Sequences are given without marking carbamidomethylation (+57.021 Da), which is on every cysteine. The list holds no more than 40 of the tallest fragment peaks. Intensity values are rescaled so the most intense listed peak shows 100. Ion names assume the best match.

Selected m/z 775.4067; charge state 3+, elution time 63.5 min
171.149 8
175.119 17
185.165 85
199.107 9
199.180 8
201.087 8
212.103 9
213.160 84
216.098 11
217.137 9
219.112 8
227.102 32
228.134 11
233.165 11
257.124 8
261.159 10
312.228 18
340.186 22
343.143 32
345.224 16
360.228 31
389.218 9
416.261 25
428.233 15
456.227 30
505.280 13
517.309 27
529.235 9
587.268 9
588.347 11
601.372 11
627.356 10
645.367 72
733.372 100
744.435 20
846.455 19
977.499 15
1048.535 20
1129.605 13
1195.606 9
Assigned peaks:
ion	m/z
y6	733.372
a2	185.165
b2	213.160
internal PMN	343.143
b3	360.228
internal IPMN	456.227
y9	1048.535
y7	846.455
y8	977.499
b11	1129.605
y4	505.280
internal SQ	216.098
internal LF-28	233.165
b5	601.372
internal NL	228.134
internal LF	261.159
internal FLQ	389.218
internal PMNLM	587.268
y10	1195.606
internal FA	219.112
internal QQ	257.124
Proposed peptides:
* VLFLQGGASQQFAMIPMNLMK - 90%
Modifications: none
Protein: Phosphoserine aminotransferase (serC, C7GAG2)

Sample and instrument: Sample from Roseburia intestinalis L1-82. Sample conditions: strain: L1-82; genome: PRJNA30005; medium: YCFA with 0.5% glucose; time: mid-exponential phase. Protease for the digest: trypsin. Fragmentation was carried out by HCD, with Q Exactive as the instrument.